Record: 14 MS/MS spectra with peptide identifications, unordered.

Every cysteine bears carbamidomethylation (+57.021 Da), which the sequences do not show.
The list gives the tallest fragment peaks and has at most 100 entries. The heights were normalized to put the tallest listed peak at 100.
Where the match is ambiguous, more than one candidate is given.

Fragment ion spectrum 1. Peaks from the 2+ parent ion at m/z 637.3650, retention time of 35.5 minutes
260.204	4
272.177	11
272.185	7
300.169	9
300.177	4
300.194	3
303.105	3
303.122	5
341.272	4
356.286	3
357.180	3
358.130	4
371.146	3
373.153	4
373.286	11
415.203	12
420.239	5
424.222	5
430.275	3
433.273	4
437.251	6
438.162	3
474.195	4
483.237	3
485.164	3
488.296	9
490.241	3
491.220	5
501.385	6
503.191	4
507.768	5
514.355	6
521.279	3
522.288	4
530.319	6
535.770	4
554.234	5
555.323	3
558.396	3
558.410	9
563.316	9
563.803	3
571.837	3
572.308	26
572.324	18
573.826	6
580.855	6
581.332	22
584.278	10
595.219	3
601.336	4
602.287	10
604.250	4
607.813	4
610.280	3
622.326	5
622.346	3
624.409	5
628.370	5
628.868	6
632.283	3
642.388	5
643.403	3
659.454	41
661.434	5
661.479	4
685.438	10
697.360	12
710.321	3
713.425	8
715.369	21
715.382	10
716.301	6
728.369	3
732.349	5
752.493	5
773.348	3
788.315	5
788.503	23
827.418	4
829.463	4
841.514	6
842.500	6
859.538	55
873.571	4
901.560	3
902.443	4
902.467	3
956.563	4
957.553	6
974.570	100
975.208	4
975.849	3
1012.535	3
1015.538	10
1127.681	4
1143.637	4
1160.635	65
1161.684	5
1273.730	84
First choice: IWDAETGKLLK
Probability: 0.99
Ion assignments:
y2: 260.204
a2: 272.177
b2: 300.169
internal WDA: 373.153
y3: 373.286
b3: 415.203
y8 2+: 430.275
y4: 501.385
b9 2+: 507.768
y5: 558.396
y10-NH3 2+: 572.308
precursor-H2O 2+: 628.370
precursor-NH3 2+: 628.868
y6: 659.454
b7: 773.348
y7: 788.503
y8-H2O: 841.514
y8-NH3: 842.500
y8: 859.538
y9-H2O: 956.563
y9-NH3: 957.553
y9: 974.570
y10-NH3: 1143.637
y10: 1160.635
precursor: 1273.730

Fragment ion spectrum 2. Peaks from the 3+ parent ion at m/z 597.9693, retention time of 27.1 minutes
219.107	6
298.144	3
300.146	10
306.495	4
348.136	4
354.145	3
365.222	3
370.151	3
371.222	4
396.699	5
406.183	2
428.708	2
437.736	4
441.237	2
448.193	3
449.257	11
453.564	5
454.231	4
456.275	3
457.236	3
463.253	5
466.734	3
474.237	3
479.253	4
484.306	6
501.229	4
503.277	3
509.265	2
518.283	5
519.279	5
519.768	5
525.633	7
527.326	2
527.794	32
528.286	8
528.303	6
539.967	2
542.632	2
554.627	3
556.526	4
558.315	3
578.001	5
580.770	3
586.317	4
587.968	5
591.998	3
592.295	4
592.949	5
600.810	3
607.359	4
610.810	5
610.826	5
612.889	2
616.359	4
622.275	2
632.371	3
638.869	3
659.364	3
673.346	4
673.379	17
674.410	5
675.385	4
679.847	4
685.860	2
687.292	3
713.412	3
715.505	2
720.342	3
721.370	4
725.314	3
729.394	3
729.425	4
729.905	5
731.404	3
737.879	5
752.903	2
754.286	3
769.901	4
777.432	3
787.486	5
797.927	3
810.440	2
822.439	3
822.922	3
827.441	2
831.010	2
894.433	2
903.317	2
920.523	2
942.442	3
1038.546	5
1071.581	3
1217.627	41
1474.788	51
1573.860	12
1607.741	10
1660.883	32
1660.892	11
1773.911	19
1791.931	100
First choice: MSVEKYPNNPMLGRR
Probability: 0.90
Ion assignments:
y6 2+: 365.222
y3-NH3: 371.222
y8 2+: 479.253
y4-NH3: 484.306
y9-NH3 2+: 519.279
y9 2+: 527.794
b10 2+: 580.770
precursor-NH3 3+: 592.295
y10-NH3 2+: 600.810
y5: 632.371
y11 2+: 673.379
b6-H2O: 720.342
y6: 729.425
y12 2+: 737.879
y14-NH3 2+: 822.439
y10: 1217.627
y12: 1474.788
y13: 1573.860
y14: 1660.883

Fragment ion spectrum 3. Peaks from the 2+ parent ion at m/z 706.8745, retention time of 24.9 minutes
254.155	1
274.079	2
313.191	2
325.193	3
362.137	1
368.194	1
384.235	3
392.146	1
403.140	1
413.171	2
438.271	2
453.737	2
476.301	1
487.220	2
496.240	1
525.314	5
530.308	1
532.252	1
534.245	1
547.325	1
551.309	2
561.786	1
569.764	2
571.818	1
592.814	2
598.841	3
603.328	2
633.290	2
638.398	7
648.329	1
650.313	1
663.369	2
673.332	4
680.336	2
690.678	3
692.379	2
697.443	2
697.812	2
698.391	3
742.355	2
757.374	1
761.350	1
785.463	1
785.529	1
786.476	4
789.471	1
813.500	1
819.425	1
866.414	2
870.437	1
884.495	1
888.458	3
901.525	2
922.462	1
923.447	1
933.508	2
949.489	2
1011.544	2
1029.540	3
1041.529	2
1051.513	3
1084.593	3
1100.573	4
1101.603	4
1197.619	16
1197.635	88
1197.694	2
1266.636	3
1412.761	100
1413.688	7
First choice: SKPAEDFISKYK
Probability: 0.90
Ion assignments:
b3: 313.191
b4: 384.235
y3: 438.271
b5-NH3: 496.240
y4: 525.314
y5: 638.398
y11 2+: 663.369
b7-H2O: 757.374
y6: 785.463
b8-H2O: 870.437
b8: 888.458
y8-H2O: 1011.544
y8: 1029.540
y9: 1100.573
y10: 1197.619
b11: 1266.636
precursor: 1412.761

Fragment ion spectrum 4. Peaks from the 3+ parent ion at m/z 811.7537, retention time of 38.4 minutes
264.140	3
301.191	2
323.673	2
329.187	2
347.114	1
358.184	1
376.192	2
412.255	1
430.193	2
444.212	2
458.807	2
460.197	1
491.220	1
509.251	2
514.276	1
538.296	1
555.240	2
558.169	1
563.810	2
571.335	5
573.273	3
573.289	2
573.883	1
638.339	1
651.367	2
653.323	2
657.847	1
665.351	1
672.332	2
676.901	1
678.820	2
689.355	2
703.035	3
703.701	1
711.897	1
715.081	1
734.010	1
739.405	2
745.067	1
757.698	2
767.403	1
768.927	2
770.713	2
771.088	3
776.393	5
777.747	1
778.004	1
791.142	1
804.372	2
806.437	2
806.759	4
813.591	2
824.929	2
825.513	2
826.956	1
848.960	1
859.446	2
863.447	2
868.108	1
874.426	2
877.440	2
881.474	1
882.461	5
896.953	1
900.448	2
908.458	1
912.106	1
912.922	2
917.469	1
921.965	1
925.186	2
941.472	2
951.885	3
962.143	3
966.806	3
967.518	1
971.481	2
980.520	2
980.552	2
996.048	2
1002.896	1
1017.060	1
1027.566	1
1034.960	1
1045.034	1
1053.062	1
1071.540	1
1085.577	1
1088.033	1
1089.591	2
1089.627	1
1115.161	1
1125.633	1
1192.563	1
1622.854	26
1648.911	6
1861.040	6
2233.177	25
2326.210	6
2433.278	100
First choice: SLGADEVLDYKTPEGAALKSPSGK
Probability: 0.90
Ion assignments:
a4: 301.191
b4: 329.187
b5: 444.212
y11-NH3 2+: 514.276
b7: 672.332
y14-H2O 2+: 676.901
y22 3+: 745.067
b8-H2O: 767.403
b9: 900.448
y11-NH3: 1027.566
y20 2+: 1053.062
y18: 1861.040
y22: 2233.177
precursor: 2433.278

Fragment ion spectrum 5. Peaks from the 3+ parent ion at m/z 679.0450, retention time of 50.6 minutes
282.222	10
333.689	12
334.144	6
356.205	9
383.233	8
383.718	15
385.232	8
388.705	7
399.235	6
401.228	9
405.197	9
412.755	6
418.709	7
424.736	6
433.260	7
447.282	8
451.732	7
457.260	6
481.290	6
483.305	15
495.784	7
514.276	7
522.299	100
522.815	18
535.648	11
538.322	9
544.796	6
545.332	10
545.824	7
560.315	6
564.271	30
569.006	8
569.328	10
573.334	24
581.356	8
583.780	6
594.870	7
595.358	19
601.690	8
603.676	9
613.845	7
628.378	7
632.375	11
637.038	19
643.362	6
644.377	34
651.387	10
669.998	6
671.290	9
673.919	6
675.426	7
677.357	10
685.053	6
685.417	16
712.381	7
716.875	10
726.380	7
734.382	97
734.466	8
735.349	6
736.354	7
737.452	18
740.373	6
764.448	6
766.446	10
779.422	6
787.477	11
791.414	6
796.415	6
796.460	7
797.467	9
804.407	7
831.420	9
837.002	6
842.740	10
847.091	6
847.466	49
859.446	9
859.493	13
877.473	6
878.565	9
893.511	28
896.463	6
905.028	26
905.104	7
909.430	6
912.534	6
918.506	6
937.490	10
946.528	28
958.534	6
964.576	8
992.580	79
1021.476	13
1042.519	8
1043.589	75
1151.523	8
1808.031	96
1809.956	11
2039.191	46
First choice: GGIPFRPAPVPVLGLSQSDK
Probability: 0.90
Ion assignments:
y10 2+: 522.299
y5: 564.271
internal PFRPA: 569.328
y6: 677.357
y7: 734.382
b8-NH3: 779.422
b8: 796.460
y8: 847.466
b9: 893.511
y9: 946.528
b10: 992.580
y10: 1043.589
y17: 1808.031

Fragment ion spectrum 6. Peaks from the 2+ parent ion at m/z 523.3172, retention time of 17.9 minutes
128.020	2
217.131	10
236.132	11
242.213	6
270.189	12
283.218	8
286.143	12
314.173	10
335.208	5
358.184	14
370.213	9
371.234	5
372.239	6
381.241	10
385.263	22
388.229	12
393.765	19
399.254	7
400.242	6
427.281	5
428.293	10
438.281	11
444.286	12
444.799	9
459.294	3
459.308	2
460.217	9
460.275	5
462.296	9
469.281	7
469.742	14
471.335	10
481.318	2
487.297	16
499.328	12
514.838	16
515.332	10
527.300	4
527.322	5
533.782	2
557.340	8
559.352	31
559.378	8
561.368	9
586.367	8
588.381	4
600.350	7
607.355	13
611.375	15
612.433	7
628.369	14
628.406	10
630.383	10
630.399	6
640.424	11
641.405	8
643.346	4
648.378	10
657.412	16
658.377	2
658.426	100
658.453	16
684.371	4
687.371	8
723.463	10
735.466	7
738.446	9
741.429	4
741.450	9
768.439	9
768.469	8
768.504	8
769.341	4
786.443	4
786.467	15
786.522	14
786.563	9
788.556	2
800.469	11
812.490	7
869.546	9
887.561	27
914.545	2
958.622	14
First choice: SATKVVAEIK
Probability: 0.99
Ion assignments:
internal AEI: 314.173
b4-H2O: 370.213
y3-H2O: 371.234
b4: 388.229
y7 2+: 393.765
internal TKVV: 428.293
y8 2+: 444.286
y4: 460.275
b5-H2O: 469.281
b5: 487.297
y5: 559.352
b6: 586.367
y6-H2O: 640.424
y6-NH3: 641.405
b7: 657.412
y6: 658.426
b8-H2O: 768.439
y7-H2O: 768.504
b8: 786.443
y7: 786.522
y8-H2O: 869.546
y8: 887.561
y9: 958.622

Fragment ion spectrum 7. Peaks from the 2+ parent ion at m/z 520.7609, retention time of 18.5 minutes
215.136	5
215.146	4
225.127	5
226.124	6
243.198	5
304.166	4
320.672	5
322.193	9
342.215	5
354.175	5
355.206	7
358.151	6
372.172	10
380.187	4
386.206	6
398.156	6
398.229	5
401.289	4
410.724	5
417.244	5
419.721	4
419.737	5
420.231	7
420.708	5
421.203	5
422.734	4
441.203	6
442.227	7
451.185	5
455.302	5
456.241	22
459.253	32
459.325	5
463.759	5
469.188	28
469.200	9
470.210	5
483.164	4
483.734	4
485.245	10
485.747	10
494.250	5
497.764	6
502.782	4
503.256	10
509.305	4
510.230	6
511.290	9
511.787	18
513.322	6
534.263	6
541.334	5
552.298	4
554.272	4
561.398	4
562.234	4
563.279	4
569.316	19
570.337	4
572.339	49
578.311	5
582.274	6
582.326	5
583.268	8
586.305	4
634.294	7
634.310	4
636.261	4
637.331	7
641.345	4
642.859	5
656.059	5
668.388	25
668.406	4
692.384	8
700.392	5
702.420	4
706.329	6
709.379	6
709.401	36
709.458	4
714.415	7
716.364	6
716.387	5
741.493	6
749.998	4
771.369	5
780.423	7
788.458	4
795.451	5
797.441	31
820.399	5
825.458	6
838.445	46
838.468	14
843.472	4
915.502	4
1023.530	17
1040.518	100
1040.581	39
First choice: AMEHLHFR
Probability: 0.99
Ion assignments:
y2: 322.193
y5 2+: 355.206
internal MEH: 398.156
y6-H2O 2+: 410.724
y6 2+: 419.721
y3-NH3: 442.227
b4-H2O: 451.185
y3: 459.253
b4: 469.188
y7 2+: 485.245
y7 2+ iso1: 485.747
y4: 572.339
b5: 582.274
y5-NH3: 692.384
y5: 709.379
y6: 838.445
precursor: 1040.518

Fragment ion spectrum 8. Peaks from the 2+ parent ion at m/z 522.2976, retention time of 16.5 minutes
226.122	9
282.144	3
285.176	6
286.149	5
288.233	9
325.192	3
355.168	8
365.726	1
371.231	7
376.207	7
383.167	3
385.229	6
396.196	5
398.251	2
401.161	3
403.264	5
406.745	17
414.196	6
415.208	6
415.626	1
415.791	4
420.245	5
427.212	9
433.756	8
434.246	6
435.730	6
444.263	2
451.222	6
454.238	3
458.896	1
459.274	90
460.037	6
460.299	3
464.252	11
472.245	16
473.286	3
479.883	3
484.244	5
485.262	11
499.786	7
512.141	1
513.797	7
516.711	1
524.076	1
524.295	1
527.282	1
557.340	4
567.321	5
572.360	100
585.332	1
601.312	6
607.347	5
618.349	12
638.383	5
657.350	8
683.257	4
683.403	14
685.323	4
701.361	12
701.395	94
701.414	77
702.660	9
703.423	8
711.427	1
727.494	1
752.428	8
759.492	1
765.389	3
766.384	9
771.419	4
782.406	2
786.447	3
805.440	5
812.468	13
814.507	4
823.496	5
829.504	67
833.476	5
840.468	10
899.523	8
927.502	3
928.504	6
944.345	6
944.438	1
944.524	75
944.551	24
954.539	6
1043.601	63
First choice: VDKELGNIR
Probability: 0.99
Ion assignments:
b3-H2O: 325.192
internal KEL: 371.231
y3-NH3: 385.229
y7-NH3 2+: 406.745
b4-H2O: 454.238
y4: 459.274
y8-NH3 2+: 464.252
b4: 472.245
precursor-NH3 2+: 513.797
a5: 557.340
b5-H2O: 567.321
y5: 572.360
b5: 585.332
y6-H2O: 683.403
y6: 701.395
y7-NH3: 812.468
y7: 829.504
y8-NH3: 927.502
y8: 944.524
precursor: 1043.601

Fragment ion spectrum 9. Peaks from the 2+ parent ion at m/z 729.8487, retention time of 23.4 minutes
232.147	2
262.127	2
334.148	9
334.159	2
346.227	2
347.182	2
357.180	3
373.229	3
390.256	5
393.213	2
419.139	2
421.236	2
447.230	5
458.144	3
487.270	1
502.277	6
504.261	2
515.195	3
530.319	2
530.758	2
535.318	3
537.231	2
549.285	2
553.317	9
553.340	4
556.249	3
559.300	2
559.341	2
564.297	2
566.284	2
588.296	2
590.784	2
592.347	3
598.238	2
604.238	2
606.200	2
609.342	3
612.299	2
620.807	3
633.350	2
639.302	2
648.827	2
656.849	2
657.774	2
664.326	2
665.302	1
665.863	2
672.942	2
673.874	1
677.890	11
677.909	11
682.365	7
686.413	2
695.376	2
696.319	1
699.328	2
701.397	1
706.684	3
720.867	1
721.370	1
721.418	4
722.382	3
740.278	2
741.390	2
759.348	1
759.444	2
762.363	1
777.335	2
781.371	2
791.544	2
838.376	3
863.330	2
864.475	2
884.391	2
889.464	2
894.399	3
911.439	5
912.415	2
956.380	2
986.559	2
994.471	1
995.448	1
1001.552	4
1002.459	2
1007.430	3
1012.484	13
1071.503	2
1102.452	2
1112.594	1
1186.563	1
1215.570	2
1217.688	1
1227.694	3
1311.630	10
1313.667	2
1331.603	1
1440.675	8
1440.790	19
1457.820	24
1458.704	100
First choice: FADLTNDEYRSK
Probability: 0.90
Ion assignments:
b3: 334.148
y3-NH3: 373.229
y3: 390.256
b4: 447.230
y4: 553.317
y10-NH3 2+: 612.299
y10 2+: 620.807
y5: 682.365
b7-H2O: 759.348
b7: 777.335
y7-NH3: 894.399
y7: 911.439
y8-H2O: 994.471
y8-NH3: 995.448
y8: 1012.484
y11: 1311.630
precursor: 1458.704

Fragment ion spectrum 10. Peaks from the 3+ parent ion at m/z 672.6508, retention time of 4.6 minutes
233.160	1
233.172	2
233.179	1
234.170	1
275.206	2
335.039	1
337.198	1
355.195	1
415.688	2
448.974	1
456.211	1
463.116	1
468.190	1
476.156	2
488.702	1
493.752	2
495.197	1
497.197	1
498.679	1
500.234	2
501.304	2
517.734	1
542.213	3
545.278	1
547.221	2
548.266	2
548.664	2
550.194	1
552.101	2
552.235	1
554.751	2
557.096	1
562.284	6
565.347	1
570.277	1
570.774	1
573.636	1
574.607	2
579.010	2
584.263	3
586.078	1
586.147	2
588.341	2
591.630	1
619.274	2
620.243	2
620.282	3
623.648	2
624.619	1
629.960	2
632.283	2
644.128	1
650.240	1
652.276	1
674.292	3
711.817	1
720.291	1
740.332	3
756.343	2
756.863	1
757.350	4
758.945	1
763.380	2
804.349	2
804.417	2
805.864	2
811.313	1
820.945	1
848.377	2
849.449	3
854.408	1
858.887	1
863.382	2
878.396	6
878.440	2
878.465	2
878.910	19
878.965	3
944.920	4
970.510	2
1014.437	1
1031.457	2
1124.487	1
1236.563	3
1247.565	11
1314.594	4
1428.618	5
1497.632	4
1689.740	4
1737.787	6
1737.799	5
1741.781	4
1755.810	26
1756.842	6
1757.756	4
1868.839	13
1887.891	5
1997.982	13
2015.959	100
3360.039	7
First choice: FIDQDHHHHSSSSPEKK
Probability: 0.99
Protein's organism: Arabidopsis thaliana
Ion assignments:
y2: 275.206
y9 2+: 493.752
y4: 501.304
y10 2+: 562.284
b9 2+: 584.263
y5: 588.341
b5: 619.274
b6: 756.343
y13 2+: 756.863
y8: 849.449
y15 2+: 878.396
b10-H2O: 1236.563
b12: 1428.618
b13-H2O: 1497.632
y15-H2O: 1737.787
b15: 1741.781
y15: 1755.810
y16: 1868.839
precursor: 2015.959

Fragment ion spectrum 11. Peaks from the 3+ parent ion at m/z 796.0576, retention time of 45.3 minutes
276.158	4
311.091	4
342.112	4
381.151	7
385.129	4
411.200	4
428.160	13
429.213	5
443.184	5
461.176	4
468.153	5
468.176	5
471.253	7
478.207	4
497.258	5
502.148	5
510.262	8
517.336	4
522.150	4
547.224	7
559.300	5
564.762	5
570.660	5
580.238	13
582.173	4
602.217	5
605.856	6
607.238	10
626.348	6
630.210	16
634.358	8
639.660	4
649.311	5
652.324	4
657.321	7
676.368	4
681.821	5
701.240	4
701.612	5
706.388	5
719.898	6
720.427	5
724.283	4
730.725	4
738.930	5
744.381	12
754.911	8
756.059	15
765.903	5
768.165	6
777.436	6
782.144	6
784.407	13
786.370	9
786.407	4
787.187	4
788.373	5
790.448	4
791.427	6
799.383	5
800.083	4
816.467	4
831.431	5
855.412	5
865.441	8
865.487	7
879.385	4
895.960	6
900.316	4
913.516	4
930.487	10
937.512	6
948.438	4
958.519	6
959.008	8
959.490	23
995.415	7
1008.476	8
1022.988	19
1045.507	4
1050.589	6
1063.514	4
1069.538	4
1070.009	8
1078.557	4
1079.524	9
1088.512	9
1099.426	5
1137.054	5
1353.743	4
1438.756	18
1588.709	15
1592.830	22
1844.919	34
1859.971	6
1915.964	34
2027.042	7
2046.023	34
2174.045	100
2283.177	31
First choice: LVEEADYQSTAELFGVKTEEK
Probability: 0.99
Ion assignments:
y2: 276.158
b4: 471.253
y5: 634.358
b6: 657.321
y12 2+: 676.368
y7: 790.448
y15 2+: 865.441
y8: 937.512
b8: 948.438
y18 2+: 1022.988
y9: 1050.589
y20 2+: 1137.054
y13: 1438.756
y16: 1844.919
y17: 1915.964
y19: 2174.045

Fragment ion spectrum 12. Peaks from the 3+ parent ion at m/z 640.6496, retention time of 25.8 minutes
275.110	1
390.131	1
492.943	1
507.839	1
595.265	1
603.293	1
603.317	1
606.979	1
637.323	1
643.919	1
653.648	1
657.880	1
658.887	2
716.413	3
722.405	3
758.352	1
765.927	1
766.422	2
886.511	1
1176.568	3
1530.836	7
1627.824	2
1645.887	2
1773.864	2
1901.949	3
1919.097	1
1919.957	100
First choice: (pyro)-QYDSEDGKKGIQAQLEK
Probability: 0.90
Ion assignments:
b2: 275.110
b3: 390.131
y12 2+: 657.880
y6: 716.413
y13 2+: 722.405
y14 2+: 765.927
y14 2+ iso1: 766.422
y8: 886.511
y14: 1530.836
y15: 1645.887
b16: 1773.864
precursor: 1919.957

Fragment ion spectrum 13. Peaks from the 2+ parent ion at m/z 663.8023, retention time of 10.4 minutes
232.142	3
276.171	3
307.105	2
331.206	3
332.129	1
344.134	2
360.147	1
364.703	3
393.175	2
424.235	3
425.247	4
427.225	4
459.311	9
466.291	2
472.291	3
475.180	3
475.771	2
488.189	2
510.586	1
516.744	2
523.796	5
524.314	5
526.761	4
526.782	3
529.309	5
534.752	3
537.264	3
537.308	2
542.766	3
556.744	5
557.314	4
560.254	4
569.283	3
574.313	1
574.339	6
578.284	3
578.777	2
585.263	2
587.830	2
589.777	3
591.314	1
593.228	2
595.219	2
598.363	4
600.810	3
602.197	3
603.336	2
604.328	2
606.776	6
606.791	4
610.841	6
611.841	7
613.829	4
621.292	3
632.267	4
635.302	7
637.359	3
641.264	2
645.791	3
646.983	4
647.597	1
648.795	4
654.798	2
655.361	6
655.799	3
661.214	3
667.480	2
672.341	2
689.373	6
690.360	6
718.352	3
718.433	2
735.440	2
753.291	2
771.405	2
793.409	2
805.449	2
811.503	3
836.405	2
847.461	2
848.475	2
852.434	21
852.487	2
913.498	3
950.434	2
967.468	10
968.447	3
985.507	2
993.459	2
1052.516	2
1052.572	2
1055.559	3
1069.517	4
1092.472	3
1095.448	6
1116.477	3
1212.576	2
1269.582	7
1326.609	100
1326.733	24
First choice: GGGSTDYDDKVGR
Probability: 0.99
Ion assignments:
y2: 232.142
y3: 331.206
b5: 360.147
y4: 459.311
b6: 475.180
y9 2+: 534.752
y5-NH3: 557.314
y5: 574.339
y11 2+: 606.776
y12 2+: 635.302
precursor-H2O 2+: 654.798
y6-NH3: 672.341
y7: 852.434
y8-NH3: 950.434
b11: 1095.448
y12: 1269.582

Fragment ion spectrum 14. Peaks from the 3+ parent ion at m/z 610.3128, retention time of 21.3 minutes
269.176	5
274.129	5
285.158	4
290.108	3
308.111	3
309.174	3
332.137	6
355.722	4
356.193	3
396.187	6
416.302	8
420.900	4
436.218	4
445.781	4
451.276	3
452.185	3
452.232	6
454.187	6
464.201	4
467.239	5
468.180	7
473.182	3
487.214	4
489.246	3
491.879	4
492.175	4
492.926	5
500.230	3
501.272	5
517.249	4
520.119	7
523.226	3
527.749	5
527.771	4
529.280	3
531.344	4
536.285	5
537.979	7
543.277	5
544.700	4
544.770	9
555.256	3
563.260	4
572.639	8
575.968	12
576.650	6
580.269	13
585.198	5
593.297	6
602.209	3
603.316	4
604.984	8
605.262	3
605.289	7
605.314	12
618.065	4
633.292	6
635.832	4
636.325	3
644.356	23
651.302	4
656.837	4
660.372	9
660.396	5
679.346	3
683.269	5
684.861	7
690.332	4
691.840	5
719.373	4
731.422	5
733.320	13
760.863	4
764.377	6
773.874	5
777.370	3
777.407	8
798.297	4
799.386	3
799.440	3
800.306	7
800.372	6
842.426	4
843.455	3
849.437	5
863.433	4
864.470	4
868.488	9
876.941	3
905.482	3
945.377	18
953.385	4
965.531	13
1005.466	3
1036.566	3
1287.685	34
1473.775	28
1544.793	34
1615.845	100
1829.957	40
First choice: NVAAWHNAPHAEDRLK
Probability: 0.90
Ion assignments:
b3: 285.158
b4: 356.193
y3: 416.302
y11-NH3 2+: 635.832
y5: 660.372
b6: 679.346
y6: 731.422
y13-NH3 2+: 764.377
y15-NH3 2+: 849.437
y8: 965.531
y9: 1036.566
y11: 1287.685
y13: 1544.793
y14: 1615.845

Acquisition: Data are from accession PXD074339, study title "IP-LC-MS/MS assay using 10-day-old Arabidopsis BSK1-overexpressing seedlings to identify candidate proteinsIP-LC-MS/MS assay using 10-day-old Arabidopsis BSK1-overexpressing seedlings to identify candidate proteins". Sample from Arabidopsis thaliana. Sample conditions: material: seedlings; time: 10 days; extract: anti-GFP immunoprecipitation. Peptides were produced with trypsin as the protease. Instrument: timsTOF Pro, CID.